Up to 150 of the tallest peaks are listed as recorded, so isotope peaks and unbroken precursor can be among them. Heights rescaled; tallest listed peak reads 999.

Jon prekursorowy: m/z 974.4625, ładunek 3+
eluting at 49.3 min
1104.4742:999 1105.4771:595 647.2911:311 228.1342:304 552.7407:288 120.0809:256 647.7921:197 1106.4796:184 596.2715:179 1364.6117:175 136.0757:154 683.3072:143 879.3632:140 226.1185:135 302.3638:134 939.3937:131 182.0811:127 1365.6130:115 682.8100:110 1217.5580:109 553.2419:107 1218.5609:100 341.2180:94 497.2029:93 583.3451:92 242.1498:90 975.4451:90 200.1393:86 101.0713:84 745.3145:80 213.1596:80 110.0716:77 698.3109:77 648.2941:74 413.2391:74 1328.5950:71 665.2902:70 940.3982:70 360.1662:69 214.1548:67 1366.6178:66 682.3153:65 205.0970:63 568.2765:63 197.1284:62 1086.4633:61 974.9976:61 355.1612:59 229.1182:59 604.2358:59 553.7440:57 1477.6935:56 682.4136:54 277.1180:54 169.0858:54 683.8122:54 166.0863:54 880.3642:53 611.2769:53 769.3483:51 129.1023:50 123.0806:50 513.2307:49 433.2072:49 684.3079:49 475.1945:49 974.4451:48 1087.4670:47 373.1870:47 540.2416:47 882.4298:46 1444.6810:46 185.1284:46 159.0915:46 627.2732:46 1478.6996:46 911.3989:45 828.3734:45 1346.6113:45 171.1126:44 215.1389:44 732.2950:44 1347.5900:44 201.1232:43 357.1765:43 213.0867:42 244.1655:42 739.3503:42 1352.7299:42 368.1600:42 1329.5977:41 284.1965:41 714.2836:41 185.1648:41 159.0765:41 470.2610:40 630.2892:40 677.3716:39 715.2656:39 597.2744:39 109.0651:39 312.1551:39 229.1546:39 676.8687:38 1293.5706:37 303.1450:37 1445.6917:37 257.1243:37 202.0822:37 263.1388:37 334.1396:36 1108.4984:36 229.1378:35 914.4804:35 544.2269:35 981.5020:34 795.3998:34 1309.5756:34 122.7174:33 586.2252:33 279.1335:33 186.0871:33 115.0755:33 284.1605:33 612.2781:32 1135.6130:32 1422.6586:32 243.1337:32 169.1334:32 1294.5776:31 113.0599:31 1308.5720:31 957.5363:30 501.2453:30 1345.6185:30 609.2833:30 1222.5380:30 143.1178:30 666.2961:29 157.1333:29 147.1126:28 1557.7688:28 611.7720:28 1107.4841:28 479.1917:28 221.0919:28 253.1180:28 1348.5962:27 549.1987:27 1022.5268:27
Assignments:
mz,ion
166.0863,y1
303.1450,y2
360.1662,y3
475.1945,y4
604.2358,y5
732.2950,y6
879.3632,y7
1104.4742,y9
552.7407,y9^2
1217.5580,y10
609.2833,y10^2
1345.6185,y11
1444.6810,y12
1557.7688,y13
221.0919,b2
368.1600,b3
497.2029,b4
596.2715,b5
683.3072,b6
1108.4984,b10
1222.5380,b11
1293.5706,b12
1364.6117,b13
1477.6935,b14
586.2252,y5-H2O
714.2836,y6-H2O
715.2656,y6-NH3
1086.4633,y9-H2O
544.2269,y9-NH3^2
1328.5950,y11-NH3
479.1917,b4-H2O
665.2902,b6-H2O
1346.6113,b13-H2O
1347.5900,b13-NH3
568.2765,a5
157.1333,int AI-CO
185.1284,int AI
185.1648,int IV-CO
186.0871,int AN
200.1393,int VQ-CO
201.1232,int EV-CO
205.0970,int GF
213.1596,int IV
214.1548,int QI-CO
226.1185,int PQ
228.1342,int VQ
229.1182,int EV
242.1498,int QI
257.1243,int ANA
277.1180,int FE
284.1605,int VSP
284.1965,int AIV
334.1396,int GFE
341.2180,int IVQ
355.1612,int PEQ
373.1870,int PQF
433.2072,int GFEV
501.2453,int PQFQ
540.2416,int PEQAN
611.2769,int PEQANA
630.2892,int PQFQE
745.3145,int PQFQED
101.0713,immonium Q
110.0716,immonium H
120.0809,immonium F
136.0757,immonium Y
229.1378,int VQ 13C
553.2419,y9^2 13C
553.7440,y9^2 13C2
597.2744,b5 13C
612.2781,int PEQANA 13C
666.2961,b6-H2O 13C
684.3079,b6 13C
880.3642,y7 13C
1087.4670,y9-H2O 13C
1105.4771,y9 13C
1106.4796,y9 13C2
1107.4841,y9 13C3
1218.5609,y10 13C
1294.5776,b12 13C
1329.5977,y11-NH3 13C
1348.5962,b13-NH3 13C
1365.6130,b13 13C
1366.6178,b13 13C2
1445.6917,y12 13C
1478.6996,b14 13C
Best hit: YGFEVSPEQANAAIVQIPQFQEDGHF (confidence 99%)
PTMs: none
Calculated monoisotopic mass: 2920.3668 Da
Mass error: -0.4 ppm
Matched intensity: 67%
Bond coverage: 20 of 25
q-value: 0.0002
Precursor neutral mass: 2920.366 Da
Specificity: one end was not made by the enzyme

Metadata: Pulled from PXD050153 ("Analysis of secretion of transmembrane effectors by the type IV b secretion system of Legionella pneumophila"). The material is from Legionella pneumophila. Digestion protease: trypsin. Fragmentation was carried out by HCD, with Q Exactive as the instrument.